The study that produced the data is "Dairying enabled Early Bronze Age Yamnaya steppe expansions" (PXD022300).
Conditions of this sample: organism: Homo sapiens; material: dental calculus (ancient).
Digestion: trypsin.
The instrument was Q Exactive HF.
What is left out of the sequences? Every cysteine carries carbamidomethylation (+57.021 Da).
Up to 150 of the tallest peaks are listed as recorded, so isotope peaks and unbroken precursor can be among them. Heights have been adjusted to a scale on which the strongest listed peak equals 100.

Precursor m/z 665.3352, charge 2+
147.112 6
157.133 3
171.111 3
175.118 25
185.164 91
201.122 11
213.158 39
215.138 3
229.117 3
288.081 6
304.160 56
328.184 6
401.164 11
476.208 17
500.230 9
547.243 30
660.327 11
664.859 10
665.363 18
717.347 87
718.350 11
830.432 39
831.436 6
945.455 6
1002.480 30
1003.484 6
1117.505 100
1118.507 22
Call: VLDGDLGLAGDER (confident, 99%)
Molecular formula: C55H92N16O22; Calculated monoisotopic mass: 1328.6572 Da; Precursor mass error: -1.0 ppm; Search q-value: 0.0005; Observed mass: 1328.656 Da; Residues whose order the peaks leave open: V1-L2, G10-D11
Identified fragments: y_11 1117.505, a_2 185.164, y_7 717.347, y_2 304.160, b_2 213.158, y_8 830.432, y_5 547.243, y_10 1002.480, y_1 175.118, y_11+i 1118.507, y_4 476.208, int(LDGD) 401.164, y_6 660.327, y_7+i 718.350, int(LD-CO) 201.122, b_5 500.230, y_10+i 1003.484, int(DGD) 288.081, y_8+i 831.436, y_9 945.455, b_3 328.184, int(LD) 229.117, int(LG) 171.111